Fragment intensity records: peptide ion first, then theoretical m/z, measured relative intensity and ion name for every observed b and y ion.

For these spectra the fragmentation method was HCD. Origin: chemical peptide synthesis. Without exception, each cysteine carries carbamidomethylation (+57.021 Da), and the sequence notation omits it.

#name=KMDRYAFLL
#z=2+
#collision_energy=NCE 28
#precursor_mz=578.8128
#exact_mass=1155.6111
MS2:
132.102 | 150 <y1>
245.186 | 270 <y2>
260.143 | 10 <b2>
375.170 | 40 <b3>
383.189 | 50 <b6^2>
392.254 | 20 <y3>
456.723 | 460 <b7^2>
513.266 | 999 <b8^2>
531.271 | 30 <b4>
694.334 | 30 <b5>
765.371 | 170 <b6>
782.456 | 80 <y6>
897.483 | 190 <y7>
912.440 | 639 <b7>
1025.524 | 270 <b8>
1028.523 | 330 <y8>

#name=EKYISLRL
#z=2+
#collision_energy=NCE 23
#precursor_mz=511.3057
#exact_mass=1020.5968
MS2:
132.102 | 999 <y1>
258.145 | 70 <b2>
288.203 | 20 <y2>
401.287 | 30 <y3>
421.208 | 130 <b3>
445.758 | 70 <b7^2>
446.784 | 70 <y7^2>
488.319 | 340 <y4>
534.292 | 50 <b4>
601.403 | 290 <y5>
764.466 | 649 <y6>

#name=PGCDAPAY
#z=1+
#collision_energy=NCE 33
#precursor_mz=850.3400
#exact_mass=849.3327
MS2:
155.081 | 80 <b2>
182.081 | 20 <y1>
253.118 | 80 <y2>
315.112 | 649 <b3>
350.171 | 500 <y3>
421.208 | 110 <y4>
430.139 | 999 <b4>
501.176 | 699 <b5>
598.229 | 90 <b6>
669.266 | 100 <b7>

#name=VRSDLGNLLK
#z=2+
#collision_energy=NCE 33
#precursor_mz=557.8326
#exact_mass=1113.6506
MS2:
147.113 | 579 <y1>
256.177 | 30 <b2>
260.197 | 290 <y2>
314.674 | 20 <b6^2>
371.696 | 110 <b7^2>
373.281 | 40 <y3>
428.238 | 80 <b8^2>
458.236 | 150 <b4>
544.345 | 30 <y5>
571.320 | 70 <b5>
628.341 | 130 <b6>
657.429 | 60 <y6>
742.384 | 999 <b7>
855.468 | 699 <b8>
859.488 | 60 <y8>
968.552 | 310 <b9>

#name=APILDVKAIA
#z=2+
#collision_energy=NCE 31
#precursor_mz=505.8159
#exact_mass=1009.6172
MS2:
169.097 | 759 <b2>
203.139 | 130 <y2>
274.176 | 20 <y3>
282.181 | 390 <b3>
369.231 | 100 <b7^2>
395.265 | 120 <b4>
402.271 | 180 <y4>
404.750 | 110 <b8^2>
421.771 | 20 <y8^2>
461.292 | 70 <b9^2>
470.297 | 999 <y9^2>
501.340 | 190 <y5>
510.292 | 110 <b5>
609.361 | 80 <b6>
616.366 | 330 <y6>
729.451 | 529 <y7>
737.456 | 120 <b7>
808.493 | 200 <b8>
842.535 | 220 <y8>
921.577 | 30 <b9>
939.587 | 30 <y9>

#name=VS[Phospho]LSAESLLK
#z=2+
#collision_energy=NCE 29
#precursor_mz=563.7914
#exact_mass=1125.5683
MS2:
147.113 | 170 <y1>
260.197 | 120 <y2>
267.074 | 130 <b2>
373.281 | 60 <y3>
374.216 | 30 <y7^2>
430.758 | 10 <y8^2>
460.313 | 180 <y4>
589.356 | 180 <y5>
660.393 | 360 <y6>
747.425 | 999 <y7>
860.509 | 290 <y8>
1027.507 | 170 <y9>

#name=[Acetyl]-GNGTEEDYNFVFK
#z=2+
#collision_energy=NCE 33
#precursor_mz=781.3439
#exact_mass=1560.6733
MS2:
147.113 | 959 <y1>
214.082 | 460 <b2>
271.104 | 509 <b3>
294.181 | 999 <y2>
372.151 | 220 <b4>
393.250 | 480 <y3>
540.318 | 250 <y4>
654.361 | 270 <y5>
817.424 | 250 <y6>
932.451 | 470 <y7>
1061.494 | 410 <y8>
1190.536 | 310 <y9>

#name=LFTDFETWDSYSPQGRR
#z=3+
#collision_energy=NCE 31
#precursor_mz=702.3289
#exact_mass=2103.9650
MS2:
175.119 | 50 <y1>
261.160 | 180 <b2>
362.207 | 20 <b3>
475.744 | 290 <y8^2>
477.234 | 10 <b4>
533.257 | 30 <y9^2>
613.353 | 10 <y5>
626.297 | 70 <y10^2>
676.821 | 190 <y11^2>
700.385 | 20 <y6>
741.342 | 170 <y12^2>
814.876 | 450 <y13^2>
872.390 | 270 <y14^2>
922.914 | 999 <y15^2>
950.480 | 60 <y8>
996.448 | 210 <y16^2>

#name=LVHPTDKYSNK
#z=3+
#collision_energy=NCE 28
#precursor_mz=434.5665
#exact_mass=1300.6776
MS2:
147.113 | 80 <y1>
213.160 | 50 <b2>
256.129 | 10 <y4^2>
261.156 | 20 <y2>
320.177 | 20 <y5^2>
348.188 | 60 <y3>
350.219 | 120 <b3>
428.214 | 999 <y7^2>
476.740 | 320 <y8^2>
477.756 | 20 <b8^2>
511.251 | 80 <y4>
545.270 | 390 <y9^2>
594.804 | 50 <y10^2>
639.346 | 20 <y5>
663.346 | 30 <b6>
754.373 | 20 <y6>
855.421 | 40 <y7>
952.473 | 120 <y8>

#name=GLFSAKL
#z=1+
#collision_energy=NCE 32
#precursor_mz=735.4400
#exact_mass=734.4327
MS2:
171.113 | 200 <b2>
260.197 | 999 <y2>
318.181 | 350 <b3>
331.234 | 370 <y3>
405.213 | 270 <b4>
418.266 | 410 <y4>
476.250 | 260 <b5>
565.334 | 290 <y5>
604.345 | 60 <b6>
678.419 | 60 <y6>

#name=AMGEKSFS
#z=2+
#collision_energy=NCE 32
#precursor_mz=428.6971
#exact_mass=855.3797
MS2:
106.050 | 270 <y1>
203.085 | 300 <b2>
253.118 | 50 <y2>
260.106 | 40 <b3>
340.150 | 30 <y3>
389.149 | 30 <b4>
393.179 | 50 <y7^2>
468.245 | 440 <y4>
597.288 | 100 <y5>
604.276 | 80 <b6>
654.309 | 999 <y6>
751.344 | 30 <b7>
785.350 | 110 <y7>

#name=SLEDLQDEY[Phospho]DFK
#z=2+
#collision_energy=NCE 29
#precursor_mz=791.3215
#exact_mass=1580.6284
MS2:
147.113 | 90 <y1>
201.123 | 899 <b2>
294.181 | 230 <y2>
330.166 | 180 <b3>
409.208 | 60 <y3>
445.193 | 410 <b4>
512.687 | 60 <y7^2>
558.277 | 210 <b5>
652.238 | 230 <y4>
691.263 | 50 <y10^2>
781.280 | 200 <y5>
896.307 | 999 <y6>
1024.366 | 100 <y7>
1137.450 | 410 <y8>
1252.477 | 639 <y9>
1381.520 | 430 <y10>